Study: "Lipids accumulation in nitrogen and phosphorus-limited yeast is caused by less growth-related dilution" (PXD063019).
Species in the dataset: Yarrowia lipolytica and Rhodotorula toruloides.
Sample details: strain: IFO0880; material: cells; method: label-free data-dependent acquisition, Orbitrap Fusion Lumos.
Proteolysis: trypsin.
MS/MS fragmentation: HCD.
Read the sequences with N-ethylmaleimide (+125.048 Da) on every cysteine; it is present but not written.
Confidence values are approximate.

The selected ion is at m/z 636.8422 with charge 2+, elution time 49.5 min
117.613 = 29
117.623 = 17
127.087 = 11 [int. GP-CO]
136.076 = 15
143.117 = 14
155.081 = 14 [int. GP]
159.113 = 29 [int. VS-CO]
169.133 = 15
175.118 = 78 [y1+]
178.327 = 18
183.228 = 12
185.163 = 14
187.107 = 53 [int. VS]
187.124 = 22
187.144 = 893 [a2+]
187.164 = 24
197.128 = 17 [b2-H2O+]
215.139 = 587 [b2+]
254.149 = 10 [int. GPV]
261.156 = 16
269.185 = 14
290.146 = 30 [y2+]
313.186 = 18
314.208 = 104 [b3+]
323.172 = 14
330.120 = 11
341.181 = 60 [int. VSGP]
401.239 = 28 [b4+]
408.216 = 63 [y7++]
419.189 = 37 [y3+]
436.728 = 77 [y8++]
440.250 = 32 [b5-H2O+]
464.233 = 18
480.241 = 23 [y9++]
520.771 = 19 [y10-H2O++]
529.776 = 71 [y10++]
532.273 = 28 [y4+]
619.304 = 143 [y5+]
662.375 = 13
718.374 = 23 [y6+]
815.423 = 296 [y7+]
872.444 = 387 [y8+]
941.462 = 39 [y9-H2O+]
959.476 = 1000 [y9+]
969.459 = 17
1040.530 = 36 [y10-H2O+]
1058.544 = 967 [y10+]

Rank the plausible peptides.
TIVSGPVSLEDR (confident, 99%)

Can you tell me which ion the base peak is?
m/z 959.476 corresponds to y9+, i.e. the last 9 residues (SGPVSLEDR), charge 1+.